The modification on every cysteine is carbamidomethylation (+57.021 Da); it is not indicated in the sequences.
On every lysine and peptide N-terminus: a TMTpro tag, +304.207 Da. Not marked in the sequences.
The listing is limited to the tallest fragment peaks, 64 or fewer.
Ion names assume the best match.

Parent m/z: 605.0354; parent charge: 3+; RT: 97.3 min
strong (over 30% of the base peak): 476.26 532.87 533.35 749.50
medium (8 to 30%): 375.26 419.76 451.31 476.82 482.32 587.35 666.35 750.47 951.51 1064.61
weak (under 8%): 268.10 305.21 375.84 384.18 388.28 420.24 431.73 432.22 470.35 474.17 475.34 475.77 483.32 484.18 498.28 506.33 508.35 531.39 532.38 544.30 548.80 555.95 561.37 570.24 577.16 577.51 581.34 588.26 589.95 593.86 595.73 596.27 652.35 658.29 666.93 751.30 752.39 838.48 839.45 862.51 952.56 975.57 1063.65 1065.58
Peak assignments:
- 375.26: y7++
- 419.76: b5++
- 431.73: y8++
- 476.26: b6++
- 482.32: y4+
- 483.32: y4+ iso1
- 532.87: b7++
- 652.35: y6+
- 666.35: b10++
- 749.50: y7+
- 750.47: y7+ iso1
- 838.48: b5+
- 839.45: b5+ iso1
- 862.51: y8+
- 951.51: b6+
- 952.56: b6+ iso1
- 975.57: y9+
- 1064.61: b7+
- 1065.58: b7+ iso1
What it could be:
1. GYELALIPAVPLPR (0.90)
Modifications: only the fixed ones | Backbone bonds with an ion: 5 of 13 | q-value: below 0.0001 | Taxon: Streptomyces formicae | Residues whose order the peaks leave open: G1-A5, A9-V10, P11-R14

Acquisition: This sample is of Streptomyces formicae origin. Digestion of the proteins employed trypsin. The spectra come from Orbitrap Eclipse, and fragmentation was by CID. Fragment tolerance: 0.5 m/z.